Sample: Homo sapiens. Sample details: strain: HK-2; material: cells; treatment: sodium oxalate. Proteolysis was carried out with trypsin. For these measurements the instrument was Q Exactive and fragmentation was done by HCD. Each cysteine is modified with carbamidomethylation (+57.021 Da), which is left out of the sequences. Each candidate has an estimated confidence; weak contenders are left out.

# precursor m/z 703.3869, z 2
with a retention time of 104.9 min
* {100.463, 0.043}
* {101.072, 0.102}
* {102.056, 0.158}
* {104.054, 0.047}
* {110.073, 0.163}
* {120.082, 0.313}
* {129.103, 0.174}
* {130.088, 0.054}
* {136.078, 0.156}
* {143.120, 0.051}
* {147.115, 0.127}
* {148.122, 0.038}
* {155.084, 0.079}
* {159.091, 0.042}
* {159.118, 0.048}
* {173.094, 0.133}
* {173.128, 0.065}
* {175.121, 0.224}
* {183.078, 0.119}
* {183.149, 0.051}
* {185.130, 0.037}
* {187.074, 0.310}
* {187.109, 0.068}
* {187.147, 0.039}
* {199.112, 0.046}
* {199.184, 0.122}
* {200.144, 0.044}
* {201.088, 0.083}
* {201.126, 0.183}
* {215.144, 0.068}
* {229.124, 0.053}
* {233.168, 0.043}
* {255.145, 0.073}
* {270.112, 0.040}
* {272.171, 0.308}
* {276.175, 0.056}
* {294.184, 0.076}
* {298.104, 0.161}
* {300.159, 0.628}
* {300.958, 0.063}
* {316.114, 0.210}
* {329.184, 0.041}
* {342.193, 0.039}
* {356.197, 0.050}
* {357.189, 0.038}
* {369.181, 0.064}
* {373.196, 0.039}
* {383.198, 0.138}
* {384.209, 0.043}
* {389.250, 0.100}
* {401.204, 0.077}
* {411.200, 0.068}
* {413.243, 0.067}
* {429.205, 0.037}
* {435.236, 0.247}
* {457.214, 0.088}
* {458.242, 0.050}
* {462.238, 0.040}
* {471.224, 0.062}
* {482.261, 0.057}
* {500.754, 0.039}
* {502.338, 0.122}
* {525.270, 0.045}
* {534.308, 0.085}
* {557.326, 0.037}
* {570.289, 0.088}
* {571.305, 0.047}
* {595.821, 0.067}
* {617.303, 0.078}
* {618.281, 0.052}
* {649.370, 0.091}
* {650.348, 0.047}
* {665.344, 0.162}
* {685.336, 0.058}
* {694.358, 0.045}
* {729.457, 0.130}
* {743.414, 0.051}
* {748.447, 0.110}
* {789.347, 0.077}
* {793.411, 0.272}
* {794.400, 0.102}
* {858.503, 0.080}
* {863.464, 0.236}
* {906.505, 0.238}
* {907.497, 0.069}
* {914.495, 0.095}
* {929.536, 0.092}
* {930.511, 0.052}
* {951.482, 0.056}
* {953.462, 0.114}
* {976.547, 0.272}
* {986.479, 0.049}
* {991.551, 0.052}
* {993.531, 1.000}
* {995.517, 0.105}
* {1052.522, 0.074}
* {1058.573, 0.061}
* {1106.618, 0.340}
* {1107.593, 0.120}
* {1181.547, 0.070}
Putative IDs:
1. DALISLQMVYPR (0.99)
Mods: none
Theoretical neutral mass: 1404.7435 Da
Error: +11.2 ppm
Share of listed intensity explained: 39%
Bonds covered: 10 of 11
Protein: Nck-associated protein 1 (NCKAP1, Q9Y2A7)
Residues: 205-216
Organism: Homo sapiens
Peptide ends: one end was not made by the enzyme
Stretches of unproven order: D1-A2
Assignments: 175.121 (y1); 272.171 (y2); 435.236 (y3); 534.308 (y4); 665.344 (y5); 793.411 (y6); 906.505 (y7); 993.531 (y8); 1106.618 (y9); 187.074 (b2); 300.159 (b3); 413.243 (b4); 255.145 (y2-NH3); 482.261 (b5-H2O); 329.184 (internal SLQ); 373.196 (internal LQM); 101.072 (imm(Q)); 104.054 (imm(M)); 136.078 (imm(Y))